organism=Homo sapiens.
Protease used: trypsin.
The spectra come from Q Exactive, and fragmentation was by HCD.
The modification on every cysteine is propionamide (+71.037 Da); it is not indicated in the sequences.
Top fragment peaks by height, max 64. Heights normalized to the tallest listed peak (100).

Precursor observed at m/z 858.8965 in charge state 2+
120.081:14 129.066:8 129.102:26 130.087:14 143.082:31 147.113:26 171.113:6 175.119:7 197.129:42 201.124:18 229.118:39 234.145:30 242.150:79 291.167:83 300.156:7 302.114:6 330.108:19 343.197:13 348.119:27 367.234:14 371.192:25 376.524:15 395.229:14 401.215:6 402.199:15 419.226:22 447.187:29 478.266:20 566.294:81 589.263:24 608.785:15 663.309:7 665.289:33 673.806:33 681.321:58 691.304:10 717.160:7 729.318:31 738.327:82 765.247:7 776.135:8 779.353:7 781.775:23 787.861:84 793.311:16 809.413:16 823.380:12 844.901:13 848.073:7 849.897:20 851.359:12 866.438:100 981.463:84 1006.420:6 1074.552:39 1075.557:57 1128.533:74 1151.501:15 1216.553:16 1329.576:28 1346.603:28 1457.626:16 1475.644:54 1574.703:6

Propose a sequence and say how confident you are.
AAVEW[+31.9898]FDGKDFQGSK, strong, 90%

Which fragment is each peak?
120.081 immonium F | 129.102 y1-H2O | 130.087 y1-NH3 | 143.082 b2 | 147.113 y1 | 171.113 internal AV | 201.124 internal VE-CO | 229.118 internal VE | 234.145 y2 | 242.150 b3 | 291.167 y3 | 300.156 internal AVE | 330.108 internal EW[+31.9898]-H2O | 343.197 a4 | 348.119 internal EW[+31.9898] | 371.192 b4 | 401.215 y4-H2O | 402.199 y4-NH3 | 419.226 y4 | 447.187 internal VEW[+31.9898] | 566.294 y5 | 589.263 b5 | 663.309 y6-H2O | 665.289 y11-NH3++ | 673.806 y11++ | 681.321 y6 | 729.318 y12-H2O++ | 738.327 y12++ | 779.353 y13-NH3++ | 787.861 y13++ | 809.413 y7 | 823.380 y14++ | 849.897 precursor-H2O++ | 851.359 b7 | 866.438 y8 | 981.463 y9 | 1128.533 y10 | 1151.501 b10 | 1329.576 y11-NH3 | 1346.603 y11 | 1457.626 y12-H2O | 1475.644 y12 | 1574.703 y13

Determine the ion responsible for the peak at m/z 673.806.
The annotation at m/z 673.806 is y11++, which stands for the last 11 residues (WFDGKDFQGSK), charge 2+.

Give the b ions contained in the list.
b2, b3, b4, b5, b7 and b10.